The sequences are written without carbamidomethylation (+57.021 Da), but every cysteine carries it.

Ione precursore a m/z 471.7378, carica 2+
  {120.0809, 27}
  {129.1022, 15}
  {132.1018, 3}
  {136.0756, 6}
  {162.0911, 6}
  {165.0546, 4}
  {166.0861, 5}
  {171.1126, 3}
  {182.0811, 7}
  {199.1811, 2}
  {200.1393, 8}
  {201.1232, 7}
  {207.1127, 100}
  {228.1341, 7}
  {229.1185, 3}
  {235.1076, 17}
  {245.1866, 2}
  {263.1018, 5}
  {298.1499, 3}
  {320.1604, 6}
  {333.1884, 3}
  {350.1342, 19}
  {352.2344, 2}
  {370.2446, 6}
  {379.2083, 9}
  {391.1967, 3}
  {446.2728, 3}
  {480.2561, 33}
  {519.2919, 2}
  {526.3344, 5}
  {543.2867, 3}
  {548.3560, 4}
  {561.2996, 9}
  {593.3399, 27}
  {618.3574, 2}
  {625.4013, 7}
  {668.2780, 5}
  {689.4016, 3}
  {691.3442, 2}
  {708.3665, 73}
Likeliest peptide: SFDITGRF
How sure: fairly confident
Competing matches: SFDIFGRT (doubtful)
Mods: none; Formula: C43H63N11O13; Monoisotopic mass: 941.4607 Da; Bond coverage: 5 of 7; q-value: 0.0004; Protein's organism: Homo sapiens; Observed mass: 941.461 Da
Peaks accounted for for the leading candidate: 120.0809 is imm(F), 166.0861 is y(1), 201.1232 is internal-DI-CO, 207.1127 is a(2), 229.1185 is internal-DI, 235.1076 is b(2), 263.1018 is internal-FD, 350.1342 is b(3), 379.2083 is y(3), 480.2561 is y(4), 593.3399 is y(5), 691.3442 is y(6)-NH3, 708.3665 is y(6)

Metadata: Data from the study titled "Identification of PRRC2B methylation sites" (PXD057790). The sample analysed here came from Homo sapiens. Sample details: strain: HEK 293T; extract: chymotrypsin digest. Protease: chymotrypsin. MS/MS on Q Exactive, fragmentation by HCD.